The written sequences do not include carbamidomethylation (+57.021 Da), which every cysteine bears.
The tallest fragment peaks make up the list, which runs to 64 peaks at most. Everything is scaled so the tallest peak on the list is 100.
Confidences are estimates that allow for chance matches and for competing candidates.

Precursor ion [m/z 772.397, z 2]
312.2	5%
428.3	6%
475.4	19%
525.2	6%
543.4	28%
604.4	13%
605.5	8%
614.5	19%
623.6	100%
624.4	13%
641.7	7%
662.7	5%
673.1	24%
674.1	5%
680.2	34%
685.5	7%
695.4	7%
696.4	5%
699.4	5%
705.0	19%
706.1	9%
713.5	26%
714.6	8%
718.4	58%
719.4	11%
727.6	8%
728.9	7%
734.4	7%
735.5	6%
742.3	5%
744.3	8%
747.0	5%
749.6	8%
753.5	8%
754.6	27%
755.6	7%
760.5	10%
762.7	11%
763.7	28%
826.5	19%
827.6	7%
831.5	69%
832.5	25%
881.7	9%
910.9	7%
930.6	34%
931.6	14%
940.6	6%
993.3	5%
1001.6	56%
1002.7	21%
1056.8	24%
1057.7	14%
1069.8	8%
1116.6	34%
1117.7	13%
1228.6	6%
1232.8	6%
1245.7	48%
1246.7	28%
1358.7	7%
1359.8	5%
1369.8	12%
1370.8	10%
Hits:
1. GKIQ(deam)DAVLNEYHR (confidence 0.99)
Chemical formula: C67H106N20O22
Monoisotopic mass: 1542.7791 Da
Intensity explained: 74%
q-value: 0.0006
Protein match: Putative septation protein SpoVG (spoVG, P28015)
Residues: 70-82
Measured neutral mass: 1542.779 Da
Order not fixed by the main ion series: none
Peak identities:
mz,ion
312.2,y_2
475.4,y_3
604.4,y_4
718.4,y_5
831.5,y_6
930.6,y_7
1001.6,y_8
1116.6,y_9
1245.7,y_10
623.6,y_10++
1358.7,y_11
680.2,y_11++
744.3,y_12++
428.3,b_4
543.4,b_5
713.5,b_7
826.5,b_8
940.6,b_9
1069.8,b_10
1232.8,b_11
1369.8,b_12
1228.6,y_10-NH3
695.4,b_7-H2O
614.5,b_6 or y_10-H2O++
763.7,parent-H2O++
714.6,b_7 M+1
719.4,y_5 M+1
827.6,b_8 M+1
832.5,y_6 M+1
931.6,y_7 M+1
1002.7,y_8 M+1
1117.7,y_9 M+1
1246.7,y_10 M+1
1359.8,y_11 M+1
1370.8,b_12 M+1

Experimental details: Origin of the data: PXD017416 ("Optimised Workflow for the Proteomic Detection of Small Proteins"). The sample derives from Bacillus subtilis subsp. subtilis str. 168. It compares small protein enrichment on small-pore solid phase material, alternative proteases to trypsin (Lys-C, Arg-C, chymotrypsin) and a proteogenomic search database, and applies the protocol to cells grown under 14 conditions. The proteins had been digested by trypsin. Fragmentation | CID. Fragment masses are of low resolution, good to about 0.5 m/z.